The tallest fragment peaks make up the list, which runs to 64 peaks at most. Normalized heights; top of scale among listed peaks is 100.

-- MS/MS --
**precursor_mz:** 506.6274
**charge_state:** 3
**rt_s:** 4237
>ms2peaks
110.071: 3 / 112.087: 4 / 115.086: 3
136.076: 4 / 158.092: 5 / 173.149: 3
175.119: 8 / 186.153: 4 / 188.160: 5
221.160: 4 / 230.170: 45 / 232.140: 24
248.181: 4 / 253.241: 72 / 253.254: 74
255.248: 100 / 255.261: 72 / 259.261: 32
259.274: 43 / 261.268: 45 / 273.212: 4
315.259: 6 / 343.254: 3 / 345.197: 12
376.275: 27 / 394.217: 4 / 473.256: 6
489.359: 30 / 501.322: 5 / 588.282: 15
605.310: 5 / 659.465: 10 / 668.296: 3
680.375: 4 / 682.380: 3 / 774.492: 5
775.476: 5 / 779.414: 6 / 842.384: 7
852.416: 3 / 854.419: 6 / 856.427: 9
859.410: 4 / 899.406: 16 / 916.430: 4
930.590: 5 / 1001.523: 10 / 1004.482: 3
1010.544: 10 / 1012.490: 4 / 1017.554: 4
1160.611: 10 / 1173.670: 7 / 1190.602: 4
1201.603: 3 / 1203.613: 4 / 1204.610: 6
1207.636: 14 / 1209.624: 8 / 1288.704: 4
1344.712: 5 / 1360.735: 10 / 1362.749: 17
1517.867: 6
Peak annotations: 112.087 is immonium R-NH3 | 230.170 is intact tag | 345.197 is b1 | 376.275 is y1 | 473.256 is b2 | 489.359 is y2 | 588.282 is b3 | 659.465 is y4 | 774.492 is y5 | 842.384 is b5-NH3 | 859.410 is b5 | 899.406 is b6-NH3 | 916.430 is b6 | 930.590 is y6 | 1012.490 is b7-NH3 | 1173.670 is y8 | 1517.867 is p
Match: (tmt)-DQDRDGILK(tmt) (0.99)
Mods: a TMT 6/10/11-plex tag on the N-terminus and a TMT 6/10/11-plex tag on K9
Calculated mass: 1516.8615 Da
Precursor mass error: -0.7 ppm
Matched intensity: 23%
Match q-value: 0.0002

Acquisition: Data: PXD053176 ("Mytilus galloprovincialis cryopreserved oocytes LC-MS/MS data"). In terms of species, the sample is from Mytilus galloprovincialis. Sample conditions: material: oocytes; multiplexed conditions: seawater control, DMSO 1.5 M, ethylene glycol 1.5 M, each cryoprotectant with flash freezing or monitored slow freezing; fraction: 3. The protease here was trypsin. Data were collected on LTQ Orbitrap Elite.